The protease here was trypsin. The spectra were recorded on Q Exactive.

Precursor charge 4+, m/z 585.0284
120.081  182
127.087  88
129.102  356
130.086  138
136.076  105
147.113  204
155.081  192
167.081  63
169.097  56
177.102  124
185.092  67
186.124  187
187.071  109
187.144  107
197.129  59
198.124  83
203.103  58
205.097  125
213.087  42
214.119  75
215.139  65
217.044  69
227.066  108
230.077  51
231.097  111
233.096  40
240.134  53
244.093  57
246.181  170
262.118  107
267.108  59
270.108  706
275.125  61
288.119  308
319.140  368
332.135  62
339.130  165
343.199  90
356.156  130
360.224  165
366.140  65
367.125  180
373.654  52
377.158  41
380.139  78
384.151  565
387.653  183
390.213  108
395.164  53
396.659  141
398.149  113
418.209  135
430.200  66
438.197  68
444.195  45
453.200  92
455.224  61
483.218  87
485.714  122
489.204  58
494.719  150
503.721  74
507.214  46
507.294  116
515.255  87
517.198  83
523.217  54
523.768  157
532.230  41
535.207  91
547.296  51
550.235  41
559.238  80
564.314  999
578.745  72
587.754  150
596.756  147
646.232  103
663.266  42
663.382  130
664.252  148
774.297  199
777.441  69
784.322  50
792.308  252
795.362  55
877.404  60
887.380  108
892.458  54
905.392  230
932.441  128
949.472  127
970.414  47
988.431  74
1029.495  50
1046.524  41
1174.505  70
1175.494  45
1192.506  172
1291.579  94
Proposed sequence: EMHHEQLTEGVPGDNVGFNVK (99%)
Modifications: none; Elemental formula: C100H153N29O34S; Theoretical neutral mass: 2336.0855 Da; Matched intensity: 81%; Bonds covered: 16 of 20; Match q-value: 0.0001; Residues whose order the peaks leave open: E1-H3, E9-G10, D14-N15
Fragment assignments: 147.113 (y1); 246.181 (y2); 360.224 (y3); 507.294 (y4); 564.314 (y5); 663.382 (y6); 892.458 (y8); 949.472 (y9); 1046.524 (y10); 523.768 (y10^2+); 398.149 (b3); 535.207 (b4); 664.252 (b5); 792.308 (b6); 396.659 (b6^2+); 905.392 (b7); 453.200 (b7^2+); 503.721 (b8^2+); 1192.506 (b10); 596.756 (b10^2+); 1291.579 (b11); 129.102 (y1-H2O); 130.086 (y1-NH3); 343.199 (y3-NH3); 932.441 (y9-NH3); 1029.495 (y10-NH3); 515.255 (y10-NH3^2+); 380.139 (b3-H2O); 517.198 (b4-H2O); 646.232 (b5-H2O); 774.297 (b6-H2O); 387.653 (b6-H2O^2+); 444.195 (b7-H2O^2+); 988.431 (b8-H2O); 494.719 (b8-H2O^2+); 559.238 (b9-H2O^2+); 1174.505 (b10-H2O); 587.754 (b10-H2O^2+); 233.096 (a2); 507.214 (a4); 877.404 (a7); 127.087 (int. PG-CO); 155.081 (int. PG); 177.102 (int. GF-CO); 186.124 (int. NV-CO); 187.071 (int. EG); 187.144 (int. LT-CO); 197.129 (int. VP); 203.103 (int. TE-CO); 205.097 (int. GF); 213.087 (int. TE-H2O); 214.119 (int. NV); 215.139 (int. LT); 230.077 (int. DN); 231.097 (int. TE); 262.118 (int. FN); 267.108 (int. HE); 270.108 (int. PGD); 275.125 (int. HH); 288.119 (int. TEG); 319.140 (int. GFN); 377.158 (int. HEQ-H2O); 384.151 (int. PGDN); 395.164 (int. HEQ); 418.209 (int. NVGF); 483.218 (int. PGDNV); 532.230 (int. HHEQ); 120.081 (F immonium)